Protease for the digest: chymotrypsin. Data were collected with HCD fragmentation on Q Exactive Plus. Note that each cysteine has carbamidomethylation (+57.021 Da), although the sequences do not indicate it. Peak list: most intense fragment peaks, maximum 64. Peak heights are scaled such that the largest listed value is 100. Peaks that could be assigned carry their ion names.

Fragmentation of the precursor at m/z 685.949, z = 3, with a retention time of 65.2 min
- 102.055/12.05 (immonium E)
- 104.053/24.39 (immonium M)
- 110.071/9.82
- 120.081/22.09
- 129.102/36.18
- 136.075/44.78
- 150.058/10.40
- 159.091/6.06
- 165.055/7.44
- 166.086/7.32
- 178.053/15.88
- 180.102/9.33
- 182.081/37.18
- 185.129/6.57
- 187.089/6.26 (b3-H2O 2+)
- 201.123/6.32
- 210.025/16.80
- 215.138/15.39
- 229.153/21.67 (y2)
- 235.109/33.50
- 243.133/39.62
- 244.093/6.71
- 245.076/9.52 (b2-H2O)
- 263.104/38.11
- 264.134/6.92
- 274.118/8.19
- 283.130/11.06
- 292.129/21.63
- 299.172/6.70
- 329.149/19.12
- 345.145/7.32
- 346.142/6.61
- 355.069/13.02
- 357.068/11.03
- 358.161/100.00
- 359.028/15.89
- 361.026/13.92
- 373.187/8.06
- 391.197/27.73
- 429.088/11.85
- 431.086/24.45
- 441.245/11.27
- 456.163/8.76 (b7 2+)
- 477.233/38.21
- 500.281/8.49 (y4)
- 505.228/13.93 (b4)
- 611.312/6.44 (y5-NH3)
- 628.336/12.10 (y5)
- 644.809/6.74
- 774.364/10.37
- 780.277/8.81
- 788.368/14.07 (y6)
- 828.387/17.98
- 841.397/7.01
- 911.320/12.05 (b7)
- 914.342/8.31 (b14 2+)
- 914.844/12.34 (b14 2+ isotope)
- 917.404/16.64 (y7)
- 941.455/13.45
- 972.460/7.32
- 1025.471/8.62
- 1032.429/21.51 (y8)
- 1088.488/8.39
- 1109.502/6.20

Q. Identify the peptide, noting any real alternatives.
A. {"MMKNCMDIDECQRDPL": "confident, 98%"}

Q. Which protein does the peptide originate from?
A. Fibrillin-1 (FBN1, P35555), residues 1107 to 1122.

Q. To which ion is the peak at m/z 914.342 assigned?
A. The identity of the m/z 914.342 peak is b14 2+: the first 14 residues (MMKNCMDIDECQRD), charge 2+.

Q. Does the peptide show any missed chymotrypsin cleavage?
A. Zero missed sites.